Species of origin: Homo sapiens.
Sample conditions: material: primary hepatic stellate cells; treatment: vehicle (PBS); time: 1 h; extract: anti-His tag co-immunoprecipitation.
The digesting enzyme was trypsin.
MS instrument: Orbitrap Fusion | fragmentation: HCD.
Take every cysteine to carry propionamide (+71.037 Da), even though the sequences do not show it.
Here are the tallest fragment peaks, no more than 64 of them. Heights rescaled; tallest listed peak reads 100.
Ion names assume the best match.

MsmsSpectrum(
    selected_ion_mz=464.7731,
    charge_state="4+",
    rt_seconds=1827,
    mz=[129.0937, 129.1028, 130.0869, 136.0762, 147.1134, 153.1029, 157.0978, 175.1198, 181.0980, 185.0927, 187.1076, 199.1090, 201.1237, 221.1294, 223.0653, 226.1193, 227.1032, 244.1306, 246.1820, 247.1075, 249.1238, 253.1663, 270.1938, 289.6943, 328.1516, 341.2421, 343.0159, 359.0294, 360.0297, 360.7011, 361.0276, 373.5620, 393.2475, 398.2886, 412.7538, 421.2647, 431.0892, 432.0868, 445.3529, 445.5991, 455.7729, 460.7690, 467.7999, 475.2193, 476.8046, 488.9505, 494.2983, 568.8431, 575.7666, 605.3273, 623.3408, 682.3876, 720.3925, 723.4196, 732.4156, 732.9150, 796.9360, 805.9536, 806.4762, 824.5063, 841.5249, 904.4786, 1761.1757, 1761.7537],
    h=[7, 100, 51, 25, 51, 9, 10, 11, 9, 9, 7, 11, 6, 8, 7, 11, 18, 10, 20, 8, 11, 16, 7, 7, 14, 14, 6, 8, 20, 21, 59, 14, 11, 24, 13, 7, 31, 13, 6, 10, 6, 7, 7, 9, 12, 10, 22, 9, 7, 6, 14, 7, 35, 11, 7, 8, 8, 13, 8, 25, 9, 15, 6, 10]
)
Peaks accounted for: y1 +K 147.1134 | y2 +V 246.1820 | y3 +F 393.2475 | y4 +T 494.2983 | y5 +E 623.3408 | y6 +P 720.3925 | y6²⁺ 360.7011 | y8 +PS 904.4786 | b2 +IR 270.1938 | b3 +K 398.2886 | b7 824.5063 | b7²⁺ 412.7538 | b8²⁺ +K 476.8046 | b10²⁺ +PS 568.8431 | b13²⁺ +PET 732.4156 | b14²⁺ +F 805.9536 | y1-H2O 129.1028 | y1-NH3 130.0869 | y5-H2O 605.3273 | b2-NH3 253.1663 | b5-H2O²⁺ 289.6943 | b8-H2O²⁺ 467.7999 | internal-PS-CO 157.0978 | internal-PT-H2O 181.0980 | internal-PS 185.0927 | internal-PT 199.1090 | internal-TF-CO 221.1294 | internal-PE 227.1032 | internal-DK 244.1306 | internal-TF 249.1238 | internal-PET 328.1516 | internal-PETF 475.2193 | b13²⁺+i 732.9150
Rank 1: IRKPTLDKPSPETFVK - 99%
PTMs: none
Calculated mass: 1855.0567 Da
Precursor error: +3.5 ppm
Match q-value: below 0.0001
Species: Homo sapiens
Order not fixed by the main ion series: I1-R2, P4-D7, P9-S10